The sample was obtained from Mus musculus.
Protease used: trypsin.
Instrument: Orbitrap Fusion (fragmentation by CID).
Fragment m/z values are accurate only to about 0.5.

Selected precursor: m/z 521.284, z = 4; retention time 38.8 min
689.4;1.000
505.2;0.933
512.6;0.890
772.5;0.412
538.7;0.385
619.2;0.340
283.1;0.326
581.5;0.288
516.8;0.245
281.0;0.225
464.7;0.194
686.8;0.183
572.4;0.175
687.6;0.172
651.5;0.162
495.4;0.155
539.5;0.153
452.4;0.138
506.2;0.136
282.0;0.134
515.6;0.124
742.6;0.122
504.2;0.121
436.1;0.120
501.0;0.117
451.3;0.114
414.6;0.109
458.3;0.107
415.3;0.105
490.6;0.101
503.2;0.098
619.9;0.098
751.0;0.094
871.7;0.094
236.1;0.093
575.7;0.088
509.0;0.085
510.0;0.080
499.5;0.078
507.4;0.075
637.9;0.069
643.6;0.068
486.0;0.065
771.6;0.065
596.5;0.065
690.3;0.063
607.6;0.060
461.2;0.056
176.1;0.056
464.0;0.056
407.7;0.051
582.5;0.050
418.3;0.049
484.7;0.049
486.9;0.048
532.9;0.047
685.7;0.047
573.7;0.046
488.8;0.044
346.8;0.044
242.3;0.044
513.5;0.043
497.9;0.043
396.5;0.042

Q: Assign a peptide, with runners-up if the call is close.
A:
1. QVLQLQASHK[Label:13C(6)15N(2)]ESEEALQK[Label:13C(6)15N(2)], 0.99

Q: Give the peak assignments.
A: 283.1 = y2 | 396.5 = y3 | 451.3 = b4-H2O | 503.2 = b9^2 | 516.8 = precursor-H2O^4 | 538.7 = y14^3 | 539.5 = y9^2 or b14^3 | 581.5 = y15^3 | 596.5 = y5 | 619.2 = y16^3 | 651.5 = y11^2 | 686.8 = y12^2 | 751.0 = y13^2 | 871.7 = y15^2

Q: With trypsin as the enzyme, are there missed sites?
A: Missed sites: 0.

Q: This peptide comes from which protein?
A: Ribosome-binding protein 1 (Rrbp1, Q99PL5), residues 1068 to 1085; number of other genes with the same peptide: 1.

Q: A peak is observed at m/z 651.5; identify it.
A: m/z 651.5, ion y11^2, the last 11 residues (SHKESEEALQK), charge 2+.

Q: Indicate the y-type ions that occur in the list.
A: y2, y3, y5, y11, y12, y13, y14, y15 and y16.